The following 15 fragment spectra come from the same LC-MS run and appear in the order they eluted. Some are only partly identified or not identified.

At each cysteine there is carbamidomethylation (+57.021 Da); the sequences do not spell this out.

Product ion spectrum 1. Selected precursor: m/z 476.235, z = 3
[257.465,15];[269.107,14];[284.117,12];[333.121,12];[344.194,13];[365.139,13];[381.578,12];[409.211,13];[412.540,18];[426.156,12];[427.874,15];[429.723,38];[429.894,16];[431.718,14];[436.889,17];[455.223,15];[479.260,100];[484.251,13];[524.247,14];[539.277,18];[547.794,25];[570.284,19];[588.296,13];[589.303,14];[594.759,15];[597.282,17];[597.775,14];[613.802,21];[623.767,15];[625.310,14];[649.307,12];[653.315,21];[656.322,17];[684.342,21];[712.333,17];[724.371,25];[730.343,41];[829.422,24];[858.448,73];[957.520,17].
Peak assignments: 588.30 y5, 858.45 y8, 429.72 y8++, 957.52 y9, 479.26 y9++, 547.79 y10++, 409.21 y11+++, 333.12 b3, 597.28 b11++, 344.19 y3-H2O, 570.28 y5-H2O, 539.28 y10-NH3++, 524.25 b10-H2O++, 269.11 internal MH
Likeliest peptide: SNMHVGGRPEQSK
ID confidence: 90%
Alternative assignments: none
Modifications: none | Matched intensity: 47% | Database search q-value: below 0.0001

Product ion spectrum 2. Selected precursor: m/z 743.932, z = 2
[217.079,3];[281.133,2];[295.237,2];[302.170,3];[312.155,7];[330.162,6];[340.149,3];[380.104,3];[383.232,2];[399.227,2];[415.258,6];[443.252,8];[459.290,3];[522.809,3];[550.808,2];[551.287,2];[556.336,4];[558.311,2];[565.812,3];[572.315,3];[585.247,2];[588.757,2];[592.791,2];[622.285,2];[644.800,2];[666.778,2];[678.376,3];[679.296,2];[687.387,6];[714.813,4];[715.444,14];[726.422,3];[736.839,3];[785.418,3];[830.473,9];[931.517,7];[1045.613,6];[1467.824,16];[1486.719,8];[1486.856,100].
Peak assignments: 459.29 y4, 715.44 y7, 830.47 y8, 931.52 y9, 522.81 y10++, 687.39 y13++, 330.16 b3, 443.25 b4, 556.34 b5, 678.38 y13-H2O++, 312.16 b3-H2O, 302.17 a3, 415.26 a4, 1486.86 precursor
Likeliest peptide: ISEILTDGAKPSKK
ID confidence: 99%
Alternative assignments: none
Modifications: none | Matched intensity: 67% | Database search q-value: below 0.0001

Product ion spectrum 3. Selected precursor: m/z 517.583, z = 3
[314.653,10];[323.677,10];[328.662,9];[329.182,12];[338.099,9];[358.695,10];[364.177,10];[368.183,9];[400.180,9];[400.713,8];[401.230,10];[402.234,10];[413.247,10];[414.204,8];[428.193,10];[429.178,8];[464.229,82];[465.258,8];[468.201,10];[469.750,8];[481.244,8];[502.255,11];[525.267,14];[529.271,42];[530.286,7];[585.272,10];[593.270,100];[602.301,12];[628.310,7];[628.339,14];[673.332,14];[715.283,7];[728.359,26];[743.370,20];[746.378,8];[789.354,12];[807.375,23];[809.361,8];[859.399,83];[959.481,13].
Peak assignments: 464.23 y4, 593.27 y5, 807.38 y7, 602.30 b5, 673.33 b6, 859.40 b8, 529.27 y5-CH4SO, 628.34 y6-CH4SO, 743.37 y7-CH4SO, 789.35 y7-H2O, 585.27 b5-NH3, 328.66 b6-NH3++, 364.18 b7-NH3++
Likeliest peptide: MKDLNAADVEAAM(ox)R
ID confidence: 90%
Alternative assignments: none
Modifications: oxidation on M13 | Matched intensity: 62% | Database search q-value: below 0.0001

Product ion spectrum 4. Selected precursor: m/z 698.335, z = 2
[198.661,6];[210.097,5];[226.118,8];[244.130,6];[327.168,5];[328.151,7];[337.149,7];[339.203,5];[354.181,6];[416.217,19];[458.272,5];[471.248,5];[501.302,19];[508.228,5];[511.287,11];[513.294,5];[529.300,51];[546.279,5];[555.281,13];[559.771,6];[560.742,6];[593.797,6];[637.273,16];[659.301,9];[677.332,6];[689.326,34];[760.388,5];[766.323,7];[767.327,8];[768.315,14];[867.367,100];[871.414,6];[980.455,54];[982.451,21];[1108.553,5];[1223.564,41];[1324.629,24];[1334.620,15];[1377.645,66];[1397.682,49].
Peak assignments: 508.23 y4, 637.27 y5, 766.32 y6, 867.37 y7, 980.46 y8, 1108.55 y9, 1223.56 y10, 1324.63 y11, 416.22 b4, 529.30 b5, 511.29 b5-H2O, 871.41 b8-NH3, 501.30 a5, 689.33 precursor-H2O++, 244.13 internal DK
Likeliest peptide: ATDKITEEMMAR
ID confidence: 99%
Alternative assignments: none
Modifications: none | Matched intensity: 58% | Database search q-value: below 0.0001

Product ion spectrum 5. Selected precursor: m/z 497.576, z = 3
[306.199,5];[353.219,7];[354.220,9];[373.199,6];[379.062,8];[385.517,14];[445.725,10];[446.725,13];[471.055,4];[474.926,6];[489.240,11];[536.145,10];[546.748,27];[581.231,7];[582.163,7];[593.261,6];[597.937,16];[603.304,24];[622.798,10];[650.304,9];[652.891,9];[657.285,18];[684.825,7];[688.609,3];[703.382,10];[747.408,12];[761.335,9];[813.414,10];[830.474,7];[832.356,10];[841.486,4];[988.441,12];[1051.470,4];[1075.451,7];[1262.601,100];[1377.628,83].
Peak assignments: 445.73 y7++, 546.75 y9++, 1262.60 y11, 1377.63 y12, 988.44 y8-NH3, 1075.45 y9-NH3, 622.80 y11-H2O++
Likeliest peptide: IDGISDLRDESDR
ID confidence: 90%
Alternative assignments: none
Modifications: none | Matched intensity: 48% | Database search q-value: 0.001

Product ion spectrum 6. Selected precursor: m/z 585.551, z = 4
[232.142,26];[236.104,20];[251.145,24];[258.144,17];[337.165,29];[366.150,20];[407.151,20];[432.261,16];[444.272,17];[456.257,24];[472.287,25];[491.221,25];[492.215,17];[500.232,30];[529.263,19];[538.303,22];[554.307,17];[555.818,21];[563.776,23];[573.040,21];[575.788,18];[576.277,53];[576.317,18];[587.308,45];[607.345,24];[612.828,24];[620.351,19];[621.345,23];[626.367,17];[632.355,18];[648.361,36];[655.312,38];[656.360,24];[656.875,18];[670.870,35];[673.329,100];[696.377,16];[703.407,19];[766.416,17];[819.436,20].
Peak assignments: 232.14 y2, 576.28 y5, 673.33 y6, 337.17 y6++, 500.23 y9++, 621.35 b12++, 670.87 b13++, 655.31 y6-H2O, 491.22 y9-H2O++, 612.83 b12-NH3++, 258.14 internal TVG
Likeliest peptide: KLEELKDGATVGVPNDPTNEGR
ID confidence: 60%
Alternative assignments: none

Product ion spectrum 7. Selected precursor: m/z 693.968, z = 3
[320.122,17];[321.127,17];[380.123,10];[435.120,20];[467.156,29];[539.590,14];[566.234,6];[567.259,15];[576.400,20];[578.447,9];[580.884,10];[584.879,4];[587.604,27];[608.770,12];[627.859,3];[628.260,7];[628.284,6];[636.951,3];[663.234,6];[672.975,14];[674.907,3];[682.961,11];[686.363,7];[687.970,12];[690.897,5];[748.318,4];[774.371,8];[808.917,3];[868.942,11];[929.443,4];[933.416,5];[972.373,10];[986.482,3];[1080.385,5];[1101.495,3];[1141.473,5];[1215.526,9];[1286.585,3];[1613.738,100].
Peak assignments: 929.44 y8, 986.48 y9, 1101.50 y10, 1215.53 y11, 1286.59 y12, 1613.74 y15, 320.12 b3, 467.16 b4, 687.97 precursor-H2O+++
Likeliest peptide: GDFM(ox)PMVANDGPHYGDNVK
ID confidence: 85%
Alternative assignments: none
Modifications: oxidation on M4 | Matched intensity: 39% | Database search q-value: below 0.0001

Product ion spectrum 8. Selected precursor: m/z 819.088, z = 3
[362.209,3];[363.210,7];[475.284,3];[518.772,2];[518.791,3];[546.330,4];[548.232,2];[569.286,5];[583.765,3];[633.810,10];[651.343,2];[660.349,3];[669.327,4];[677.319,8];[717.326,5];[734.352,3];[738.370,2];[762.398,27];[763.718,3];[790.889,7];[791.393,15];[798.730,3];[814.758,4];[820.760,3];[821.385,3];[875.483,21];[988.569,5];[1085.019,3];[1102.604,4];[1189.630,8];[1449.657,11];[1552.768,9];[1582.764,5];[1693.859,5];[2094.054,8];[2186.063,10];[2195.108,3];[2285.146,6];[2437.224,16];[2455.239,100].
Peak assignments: 362.21 y3, 475.28 y4, 546.33 y5, 762.40 y7, 875.48 y8, 988.57 y9, 1102.60 y10, 1189.63 y11, 2186.06 y21, 2285.15 y22, 518.77 b11++, 569.29 b12++, 633.81 b13++, 677.32 b14++, 734.35 b15++, 790.89 b16++, 1693.86 b17, 2094.05 b21, 2195.11 b22, 651.34 y12-NH3++, 1085.02 y21-NH3++, 1449.66 b15-H2O, 2455.24 precursor
Likeliest peptide: AVVGGHKGDTNTESNLIDTAITNK
ID confidence: 99%
Alternative assignments: none
Modifications: none | Matched intensity: 75% | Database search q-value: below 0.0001

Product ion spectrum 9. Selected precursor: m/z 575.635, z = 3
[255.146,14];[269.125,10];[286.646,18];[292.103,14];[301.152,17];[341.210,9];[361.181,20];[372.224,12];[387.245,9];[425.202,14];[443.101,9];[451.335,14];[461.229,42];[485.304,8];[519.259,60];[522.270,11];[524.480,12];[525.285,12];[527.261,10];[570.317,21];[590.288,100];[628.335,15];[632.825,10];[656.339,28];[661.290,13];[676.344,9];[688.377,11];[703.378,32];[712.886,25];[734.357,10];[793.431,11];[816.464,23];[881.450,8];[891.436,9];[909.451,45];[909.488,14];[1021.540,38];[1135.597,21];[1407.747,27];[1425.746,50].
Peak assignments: 361.18 y3, 519.26 y5, 590.29 y6, 703.38 y7, 816.46 y8, 570.32 y11++, 656.34 y13++, 712.89 y14++, 301.15 b4, 909.45 b10, 1135.60 b12, 286.65 y6-H2O++, 1407.75 y14-NH3, 891.44 b10-H2O, 881.45 a10
Likeliest peptide: GGSVIGDHSVILAGTGER
ID confidence: 90%
Alternative assignments: none
Modifications: none | Matched intensity: 54% | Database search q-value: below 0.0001

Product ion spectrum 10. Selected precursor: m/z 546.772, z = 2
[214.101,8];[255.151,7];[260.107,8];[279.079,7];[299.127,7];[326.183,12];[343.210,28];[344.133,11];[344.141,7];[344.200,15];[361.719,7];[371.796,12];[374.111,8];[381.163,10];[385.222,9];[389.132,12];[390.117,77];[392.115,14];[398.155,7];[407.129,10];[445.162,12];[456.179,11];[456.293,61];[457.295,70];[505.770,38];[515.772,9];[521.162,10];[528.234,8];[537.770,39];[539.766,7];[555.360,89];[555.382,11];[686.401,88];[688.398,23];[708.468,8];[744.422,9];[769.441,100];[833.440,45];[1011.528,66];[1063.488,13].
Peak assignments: 343.21 y3, 456.29 y4, 555.36 y5, 686.40 y6, 833.44 y7, 260.11 b2, 326.18 y3-NH3, 769.44 y7-CH4SO, 389.13 b3-H2O, 390.12 b3-NH3, 521.16 b4-NH3, 537.77 precursor-H2O++, 344.20 internal MVL
Likeliest peptide: QMM(ox)MVLAPR
ID confidence: 99%
Alternative assignments: none
Modifications: oxidation on M3 | Matched intensity: 59% | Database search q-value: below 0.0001

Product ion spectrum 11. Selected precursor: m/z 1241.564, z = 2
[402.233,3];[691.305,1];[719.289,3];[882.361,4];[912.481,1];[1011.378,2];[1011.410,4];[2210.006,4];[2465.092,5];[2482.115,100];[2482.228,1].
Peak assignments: 402.23 y4, 912.48 y9, 2210.01 y20, 719.29 b7, 882.36 b8, 1011.41 b9, 691.31 a7, 2482.12 precursor
Likeliest peptide: TGNPDAYYEPNSFNGPVEQPSAK
ID confidence: 90%
Alternative assignments: none
Modifications: none | Matched intensity: 94% | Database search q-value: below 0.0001

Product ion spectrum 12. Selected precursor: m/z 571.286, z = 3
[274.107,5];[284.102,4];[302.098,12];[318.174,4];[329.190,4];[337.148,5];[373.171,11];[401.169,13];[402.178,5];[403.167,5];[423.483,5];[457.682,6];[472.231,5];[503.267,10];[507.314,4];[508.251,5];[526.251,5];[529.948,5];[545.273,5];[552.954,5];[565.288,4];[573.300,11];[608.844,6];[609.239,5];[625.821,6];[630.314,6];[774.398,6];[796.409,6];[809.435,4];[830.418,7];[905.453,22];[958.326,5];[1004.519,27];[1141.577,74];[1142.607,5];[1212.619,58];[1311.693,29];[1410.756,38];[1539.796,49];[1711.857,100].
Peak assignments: 905.45 y8, 1004.52 y9, 1141.58 y10, 1212.62 y11, 1311.69 y12, 1410.76 y13, 1539.80 y14, 302.10 b3, 401.17 b4, 274.11 a3, 373.17 a4, 565.29 precursor-H2O+++, 1711.86 precursor
Likeliest peptide: GDEVVAHVAEVMKGDR
ID confidence: 90%
Alternative assignments: none
Modifications: none | Matched intensity: 75% | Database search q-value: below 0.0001

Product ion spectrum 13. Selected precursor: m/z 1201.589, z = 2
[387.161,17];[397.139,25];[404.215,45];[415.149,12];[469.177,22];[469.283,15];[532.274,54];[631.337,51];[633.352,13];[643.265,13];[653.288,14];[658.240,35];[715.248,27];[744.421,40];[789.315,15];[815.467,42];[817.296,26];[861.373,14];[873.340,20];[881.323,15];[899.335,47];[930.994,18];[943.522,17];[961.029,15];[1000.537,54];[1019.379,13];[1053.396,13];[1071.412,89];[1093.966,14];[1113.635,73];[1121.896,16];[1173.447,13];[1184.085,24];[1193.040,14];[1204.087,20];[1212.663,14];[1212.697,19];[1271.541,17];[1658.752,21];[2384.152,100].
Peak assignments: -
Likeliest peptide: no confident match

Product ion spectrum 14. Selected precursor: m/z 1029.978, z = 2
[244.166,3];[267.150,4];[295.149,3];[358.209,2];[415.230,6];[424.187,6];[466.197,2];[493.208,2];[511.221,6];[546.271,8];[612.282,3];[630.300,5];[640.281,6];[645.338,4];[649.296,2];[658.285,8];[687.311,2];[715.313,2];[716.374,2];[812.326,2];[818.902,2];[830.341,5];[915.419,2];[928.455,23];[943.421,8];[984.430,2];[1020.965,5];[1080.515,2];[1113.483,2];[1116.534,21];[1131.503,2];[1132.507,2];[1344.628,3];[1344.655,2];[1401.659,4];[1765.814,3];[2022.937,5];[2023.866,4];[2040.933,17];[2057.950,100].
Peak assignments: -
Likeliest peptide: no confident match

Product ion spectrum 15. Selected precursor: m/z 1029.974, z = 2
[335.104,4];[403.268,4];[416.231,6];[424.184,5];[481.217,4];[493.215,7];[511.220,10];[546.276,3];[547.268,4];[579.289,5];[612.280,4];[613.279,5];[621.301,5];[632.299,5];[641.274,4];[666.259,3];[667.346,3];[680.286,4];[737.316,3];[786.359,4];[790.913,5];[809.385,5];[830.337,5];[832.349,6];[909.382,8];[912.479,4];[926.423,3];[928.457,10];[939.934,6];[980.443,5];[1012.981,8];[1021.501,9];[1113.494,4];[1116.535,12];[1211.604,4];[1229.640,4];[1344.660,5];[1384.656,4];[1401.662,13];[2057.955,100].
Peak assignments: -
Likeliest peptide: not identified

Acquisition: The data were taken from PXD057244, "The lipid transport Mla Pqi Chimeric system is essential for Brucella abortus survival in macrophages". The sample comes from Brucella abortus. Protein cleavage by trypsin. Instrument used: timsTOF Pro.